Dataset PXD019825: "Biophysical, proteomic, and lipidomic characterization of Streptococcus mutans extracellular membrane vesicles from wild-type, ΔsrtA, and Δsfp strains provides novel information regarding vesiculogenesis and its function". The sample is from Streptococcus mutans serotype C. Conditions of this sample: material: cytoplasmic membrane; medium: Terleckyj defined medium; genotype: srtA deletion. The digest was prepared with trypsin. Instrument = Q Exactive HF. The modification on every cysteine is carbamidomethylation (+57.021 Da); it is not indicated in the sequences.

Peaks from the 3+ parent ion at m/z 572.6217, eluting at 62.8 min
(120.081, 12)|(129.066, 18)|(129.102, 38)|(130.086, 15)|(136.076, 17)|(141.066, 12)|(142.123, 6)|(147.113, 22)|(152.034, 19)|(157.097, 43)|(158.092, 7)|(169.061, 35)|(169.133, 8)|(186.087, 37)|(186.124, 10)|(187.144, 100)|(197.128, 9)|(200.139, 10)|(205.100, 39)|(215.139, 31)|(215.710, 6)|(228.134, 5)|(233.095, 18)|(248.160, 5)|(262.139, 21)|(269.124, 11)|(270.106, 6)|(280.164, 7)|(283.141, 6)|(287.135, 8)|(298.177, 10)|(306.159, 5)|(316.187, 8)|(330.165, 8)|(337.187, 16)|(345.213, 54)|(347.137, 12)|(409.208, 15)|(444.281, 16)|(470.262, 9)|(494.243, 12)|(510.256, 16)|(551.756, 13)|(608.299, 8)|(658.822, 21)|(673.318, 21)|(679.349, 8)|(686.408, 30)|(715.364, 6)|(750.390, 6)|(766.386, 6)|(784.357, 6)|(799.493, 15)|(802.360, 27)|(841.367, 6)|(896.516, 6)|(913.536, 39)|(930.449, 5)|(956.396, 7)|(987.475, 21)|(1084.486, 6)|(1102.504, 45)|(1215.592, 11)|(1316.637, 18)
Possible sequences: {"GQTITIDGKEYTFDK": "very strong, 99%"}
Mods: none
Formula: C76H118N18O27
Calculated monoisotopic mass: 1714.8414 Da
Matched intensity: 60%
Bond coverage: 13 of 14
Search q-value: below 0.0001
Measured neutral mass: 1714.843 Da
Residues whose order the peaks leave open: G1-Q2
Fragment assignments: 120.08 immonium F, 129.10 y1-H2O, 130.09 y1-NH3, 136.08 immonium Y, 147.11 y1, 158.09 a2, 169.06 b2-NH3, 186.09 b2, 186.12 internal-GK, 187.14 internal-TI-CO, 197.13 internal-TI-H2O, 215.14 internal-TI, 262.14 y2, 269.12 b3-H2O, 270.11 b3-NH3, 287.14 b3, 298.18 internal-TIT-H2O, 316.19 internal-TIT, 330.17 internal-TID, 409.21 y3, 494.24 y8(2+), 510.26 y4, 551.76 y9(2+), 608.30 y10(2+), 658.82 y11(2+), 673.32 y5, 715.36 y12(2+), 784.36 y6-H2O, 802.36 y6, 930.45 y7, 987.48 y8, 1084.49 y9-H2O, 1102.50 y9, 1215.59 y10, 1316.64 y11